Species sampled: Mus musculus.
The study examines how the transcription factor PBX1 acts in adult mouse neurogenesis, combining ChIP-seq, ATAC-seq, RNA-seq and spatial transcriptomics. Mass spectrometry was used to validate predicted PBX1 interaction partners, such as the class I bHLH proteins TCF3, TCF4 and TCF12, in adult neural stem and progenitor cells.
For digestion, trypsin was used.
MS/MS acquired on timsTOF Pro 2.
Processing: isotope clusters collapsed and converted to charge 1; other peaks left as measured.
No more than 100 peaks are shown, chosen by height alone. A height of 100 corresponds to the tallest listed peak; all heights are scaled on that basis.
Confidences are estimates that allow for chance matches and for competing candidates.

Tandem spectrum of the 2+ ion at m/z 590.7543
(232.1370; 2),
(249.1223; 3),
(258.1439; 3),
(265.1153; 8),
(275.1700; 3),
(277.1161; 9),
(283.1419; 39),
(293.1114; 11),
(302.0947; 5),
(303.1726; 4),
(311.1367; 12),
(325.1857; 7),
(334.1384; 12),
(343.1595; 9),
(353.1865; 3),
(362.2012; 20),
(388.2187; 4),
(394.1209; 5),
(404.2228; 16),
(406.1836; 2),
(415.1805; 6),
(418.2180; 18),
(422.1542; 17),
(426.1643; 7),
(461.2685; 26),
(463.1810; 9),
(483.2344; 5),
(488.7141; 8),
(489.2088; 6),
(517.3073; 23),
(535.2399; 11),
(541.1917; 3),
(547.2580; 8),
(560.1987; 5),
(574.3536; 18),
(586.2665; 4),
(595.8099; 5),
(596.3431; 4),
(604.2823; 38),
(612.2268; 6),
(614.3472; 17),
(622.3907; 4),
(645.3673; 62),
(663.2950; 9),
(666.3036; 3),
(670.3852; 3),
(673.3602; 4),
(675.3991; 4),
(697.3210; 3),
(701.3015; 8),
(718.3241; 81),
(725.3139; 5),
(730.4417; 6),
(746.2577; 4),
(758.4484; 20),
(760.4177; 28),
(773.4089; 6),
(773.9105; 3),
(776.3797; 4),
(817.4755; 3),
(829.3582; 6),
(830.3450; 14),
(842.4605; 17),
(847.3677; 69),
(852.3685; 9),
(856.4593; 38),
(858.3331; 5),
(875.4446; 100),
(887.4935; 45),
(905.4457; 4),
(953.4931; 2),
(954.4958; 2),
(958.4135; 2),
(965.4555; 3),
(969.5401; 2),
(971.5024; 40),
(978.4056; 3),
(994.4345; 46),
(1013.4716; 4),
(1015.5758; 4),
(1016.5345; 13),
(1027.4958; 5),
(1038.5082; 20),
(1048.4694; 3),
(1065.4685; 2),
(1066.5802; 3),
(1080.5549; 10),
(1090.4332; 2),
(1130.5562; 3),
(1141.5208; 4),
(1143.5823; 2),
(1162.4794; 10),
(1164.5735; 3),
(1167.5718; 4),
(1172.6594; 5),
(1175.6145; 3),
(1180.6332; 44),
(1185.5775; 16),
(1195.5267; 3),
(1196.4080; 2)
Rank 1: DAFENGEWGR
ID confidence: 0.99
PTMs: none | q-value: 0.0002 | Source protein: Mitochondrial 10-formyltetrahydrofolate dehydrogenase (Aldh1l2, Q8K009) | Residues: 491-500
Assignments:
232.1370 → y2
418.2180 → y3
547.2580 → y4
604.2823 → y5
718.3241 → y6
847.3677 → y7
994.4345 → y8
1065.4685 → y9
334.1384 → b3
463.1810 → b4
586.2665 → y5-H2O
701.3015 → y6-NH3
829.3582 → y7-H2O
830.3450 → y7-NH3
415.1805 → y7-H2O(2+)
488.7141 → y8-H2O(2+)
489.2088 → y8-NH3(2+)
560.1987 → b5-NH3
746.2577 → b7-NH3